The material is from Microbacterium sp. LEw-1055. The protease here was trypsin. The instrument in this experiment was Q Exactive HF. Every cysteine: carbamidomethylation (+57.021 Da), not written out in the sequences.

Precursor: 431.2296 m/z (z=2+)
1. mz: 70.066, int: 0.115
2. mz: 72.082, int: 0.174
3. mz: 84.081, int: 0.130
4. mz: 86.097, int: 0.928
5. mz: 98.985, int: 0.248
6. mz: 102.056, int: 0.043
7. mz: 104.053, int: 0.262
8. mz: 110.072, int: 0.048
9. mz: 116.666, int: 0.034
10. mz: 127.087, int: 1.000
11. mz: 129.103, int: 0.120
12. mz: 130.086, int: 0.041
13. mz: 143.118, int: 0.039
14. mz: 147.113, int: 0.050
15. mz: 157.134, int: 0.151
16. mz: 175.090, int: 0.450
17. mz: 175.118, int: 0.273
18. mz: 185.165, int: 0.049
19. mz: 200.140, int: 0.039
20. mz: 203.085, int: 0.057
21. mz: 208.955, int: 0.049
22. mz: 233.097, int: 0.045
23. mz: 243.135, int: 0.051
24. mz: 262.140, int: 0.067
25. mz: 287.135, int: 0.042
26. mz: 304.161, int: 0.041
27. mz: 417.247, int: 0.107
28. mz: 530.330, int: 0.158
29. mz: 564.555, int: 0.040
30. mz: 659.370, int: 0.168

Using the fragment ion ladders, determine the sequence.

Precursor neutral mass is 860.445 Da (m/z 431.2296, charge state 2+).

y ladder as read from the C-terminus, with water plus a proton (19.018) as the base:
y1 175.118: +156.100 = R
y2 304.161: +129.043 = E
y3 417.247: +113.086 = L/I
y4 530.330: +113.083 = L/I
y5 659.370: +129.040 = E
Gap between the last y ion and the whole peptide (MH+): 202.08 = a gap that could be A + M, or T + T

These singly charged ions give only part of the sequence: [gap 202.08]ELLER. Any L could be I.

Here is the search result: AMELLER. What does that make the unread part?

202.08: AM, 202.078 by calculation
Calculated mass 860.443 Da; observed 860.445 Da.

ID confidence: secure, 99%
Assigned peaks: 86.10 immonium L/I, 102.06 immonium E, 104.05 immonium M, 175.09 a2, 175.12 y1, 203.09 b2, 243.14 EL internal, 287.14 y2-NH3, 304.16 y2, 417.25 y3, 530.33 y4, 659.37 y5